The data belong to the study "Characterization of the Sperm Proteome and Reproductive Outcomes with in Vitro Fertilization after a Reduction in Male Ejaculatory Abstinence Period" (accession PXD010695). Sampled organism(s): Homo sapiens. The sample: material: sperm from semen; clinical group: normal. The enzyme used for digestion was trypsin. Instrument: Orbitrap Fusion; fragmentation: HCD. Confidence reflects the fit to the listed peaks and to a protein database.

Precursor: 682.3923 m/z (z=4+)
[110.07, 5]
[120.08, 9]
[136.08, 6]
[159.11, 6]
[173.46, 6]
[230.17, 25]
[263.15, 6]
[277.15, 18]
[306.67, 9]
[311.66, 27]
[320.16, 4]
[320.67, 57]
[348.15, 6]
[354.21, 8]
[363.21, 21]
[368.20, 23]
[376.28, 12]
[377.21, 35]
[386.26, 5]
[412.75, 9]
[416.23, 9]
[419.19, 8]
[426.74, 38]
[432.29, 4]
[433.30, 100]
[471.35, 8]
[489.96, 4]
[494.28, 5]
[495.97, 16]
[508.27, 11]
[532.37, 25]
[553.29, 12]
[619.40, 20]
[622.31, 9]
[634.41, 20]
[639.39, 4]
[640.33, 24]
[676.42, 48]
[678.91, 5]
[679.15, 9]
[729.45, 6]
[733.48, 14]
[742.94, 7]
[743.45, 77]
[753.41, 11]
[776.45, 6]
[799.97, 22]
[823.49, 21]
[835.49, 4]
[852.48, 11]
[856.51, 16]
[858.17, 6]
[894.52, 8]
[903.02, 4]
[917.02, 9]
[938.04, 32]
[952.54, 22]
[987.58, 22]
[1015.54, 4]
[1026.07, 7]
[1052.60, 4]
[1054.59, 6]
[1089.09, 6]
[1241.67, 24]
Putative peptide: [TMT6plex]-GEHSIVYLK[TMT6plex]PSYAFGSVGK[TMT6plex] [very high, 99%]
Mods: a TMT 6/10/11-plex tag on the N-terminus, a TMT 6/10/11-plex tag on K9 and a TMT 6/10/11-plex tag on K19 | Molecular formula: C119[13C]12H203N26[15N]3O33 | Calculated mass: 2725.5412 Da | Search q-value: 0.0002 | Species: Homo sapiens | Residues the ladder does not order: G1-E2, P10-S11
Fragment ions: imm. H (110.07); imm. F (120.08); imm. Y (136.08); cleaved tag (230.17); b3++ (277.15); b4-H2O++ (311.66); b4++ (320.67); int. PSY (348.15); b5-H2O++ (368.20); y1 (376.28); b5++ (377.21); b2 (416.23); int. PSYA (419.19); b6++ (426.74); y2 (433.30); int. LK[TMT6plex] (471.35); b9+++ (495.97); b7++ (508.27); y3 (532.37); b3 (553.29); y4 (619.40); b4-H2O (622.31); int. YLK[TMT6plex] (634.41); b4 (640.33); y5 (676.42); int. VYLK[TMT6plex] (733.48); b9++ (743.45); b5 (753.41); y11++ (799.97); y6 (823.49); b11++ (835.49); b6 (852.48); y12++ (856.51); y7 (894.52); b12++ (917.02); y13++ (938.04); b13++ (952.54); y14++ (987.58); b7 (1015.54); b14++ (1026.07); b15++ (1054.59); b16-H2O++ (1089.09); y10 (1241.67)